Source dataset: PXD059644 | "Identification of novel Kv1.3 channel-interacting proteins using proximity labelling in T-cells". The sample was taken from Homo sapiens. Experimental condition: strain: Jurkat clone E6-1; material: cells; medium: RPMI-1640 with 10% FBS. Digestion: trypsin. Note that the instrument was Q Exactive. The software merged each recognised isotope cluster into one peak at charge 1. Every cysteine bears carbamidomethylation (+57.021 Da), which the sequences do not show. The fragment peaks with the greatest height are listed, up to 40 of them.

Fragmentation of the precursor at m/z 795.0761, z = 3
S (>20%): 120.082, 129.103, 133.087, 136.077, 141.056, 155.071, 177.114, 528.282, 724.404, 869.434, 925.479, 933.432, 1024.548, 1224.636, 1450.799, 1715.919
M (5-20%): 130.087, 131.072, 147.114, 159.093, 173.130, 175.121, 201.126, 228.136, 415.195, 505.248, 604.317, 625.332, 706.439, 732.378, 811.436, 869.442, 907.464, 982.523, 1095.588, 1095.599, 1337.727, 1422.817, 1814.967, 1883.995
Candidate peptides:
1. REEIPVSNVAELLHQVSM(ox)GMK - 0.80
2. REEIPVSNVAELLHQVSMGM(ox)K - 0.20
Too few site-determining ions to place the modification firmly.
Annotated peaks (best match):
ion	m/z
y1-H2O+	129.103
y1-NH3+	130.087
y1+	147.114
QV internal	228.136
b3+	415.195
y5-CH4SO+	505.248
b4+	528.282
y6-CH4SO+	604.317
b5+	625.332
b6+	724.404
y7-CH4SO+	732.378
b7+	811.436
y8-CH4SO+	869.434
b8-H2O+	907.464
b8+	925.479
y8+	933.432
y9-CH4SO+	982.523
b9+	1024.548
b10+	1095.588
y10-CH4SO+	1095.599
b11+	1224.636
b13+	1450.799
b15+	1715.919
b17-H2O+	1883.995